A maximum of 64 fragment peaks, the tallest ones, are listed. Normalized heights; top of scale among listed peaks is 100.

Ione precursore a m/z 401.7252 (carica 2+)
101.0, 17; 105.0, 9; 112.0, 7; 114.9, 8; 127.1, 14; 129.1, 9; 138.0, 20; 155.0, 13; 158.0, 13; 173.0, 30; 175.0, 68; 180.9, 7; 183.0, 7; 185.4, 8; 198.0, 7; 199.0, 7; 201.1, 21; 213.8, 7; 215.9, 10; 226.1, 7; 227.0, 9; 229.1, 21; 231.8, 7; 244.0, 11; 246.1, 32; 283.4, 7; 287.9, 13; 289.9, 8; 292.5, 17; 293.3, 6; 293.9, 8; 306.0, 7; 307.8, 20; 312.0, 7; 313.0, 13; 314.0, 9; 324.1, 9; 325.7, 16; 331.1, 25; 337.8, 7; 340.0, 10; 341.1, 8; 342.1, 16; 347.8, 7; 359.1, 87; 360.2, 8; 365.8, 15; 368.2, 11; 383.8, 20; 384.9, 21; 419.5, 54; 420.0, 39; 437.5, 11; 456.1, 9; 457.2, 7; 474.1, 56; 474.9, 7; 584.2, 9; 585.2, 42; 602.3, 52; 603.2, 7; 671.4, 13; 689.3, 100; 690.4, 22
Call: SIENAIR, probability 45%; ISAGDALR, probability 10%
Fragment matches (first sequence): y3 359.1, y1 175.0, y5 602.3, a2 173.0, b2 201.1, y3-NH3 342.1, y1-NH3 158.0, y3 M+1 360.2, y5 M+1 603.2, b3-H2O 312.0, b2-H2O 183.0

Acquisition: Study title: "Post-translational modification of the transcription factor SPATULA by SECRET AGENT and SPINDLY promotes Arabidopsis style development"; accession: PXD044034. Sample source (organism): Arabidopsis thaliana. Sample details: material: inflorescence. The sample was digested using trypsin. MS instrument: Orbitrap Fusion | fragmentation: HCD. Fragment m/z values are accurate only to about 0.5.